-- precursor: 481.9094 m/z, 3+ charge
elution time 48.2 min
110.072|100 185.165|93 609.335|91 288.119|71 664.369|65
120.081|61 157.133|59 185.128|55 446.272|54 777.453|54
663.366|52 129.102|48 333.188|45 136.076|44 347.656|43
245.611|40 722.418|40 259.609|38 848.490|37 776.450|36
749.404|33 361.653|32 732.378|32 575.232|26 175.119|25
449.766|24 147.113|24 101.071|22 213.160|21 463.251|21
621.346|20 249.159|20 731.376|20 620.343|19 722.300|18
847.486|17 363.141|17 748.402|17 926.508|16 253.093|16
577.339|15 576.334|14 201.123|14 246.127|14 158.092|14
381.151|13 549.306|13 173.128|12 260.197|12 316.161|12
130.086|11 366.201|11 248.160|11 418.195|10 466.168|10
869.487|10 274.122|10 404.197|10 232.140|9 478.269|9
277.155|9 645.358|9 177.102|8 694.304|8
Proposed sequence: HDQHGFLYITGR, confident, 99%
Modified residues: none; Calculated mass: 1442.7055 Da; Precursor mass error: +0.6 ppm; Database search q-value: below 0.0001; Neutral mass: 1442.706 Da
Peak identities:
101.07  imm. Q
110.07  imm. H
120.08  imm. F
136.08  imm. Y
158.09  y1-NH3
175.12  y1
232.14  y2
249.16  internal LY-CO
253.09  b2
259.61  b4++
277.16  internal LY
288.12  b5++
316.16  y3-NH3
333.19  y3
361.65  b6++
363.14  b3-H2O
381.15  b3
418.20  b7++
446.27  y4
575.23  b5
609.34  y5
694.30  a6
722.30  b6
722.42  y6
869.49  y7
926.51  y8
Likely interfering peptide: IAISLSQTK, charge 2, m/z 480.79; its peaks: y1 147.11, b2 185.13, y2 248.16, y4 463.25, y5 576.33, y6 663.37, y7 776.45, y8 847.49

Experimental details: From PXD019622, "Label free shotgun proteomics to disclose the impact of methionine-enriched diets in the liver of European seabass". Species: Dicentrarchus labrax. Sample conditions: material: liver; time: 85 days of feeding. Protease: trypsin. Acquisition was done on Q Exactive.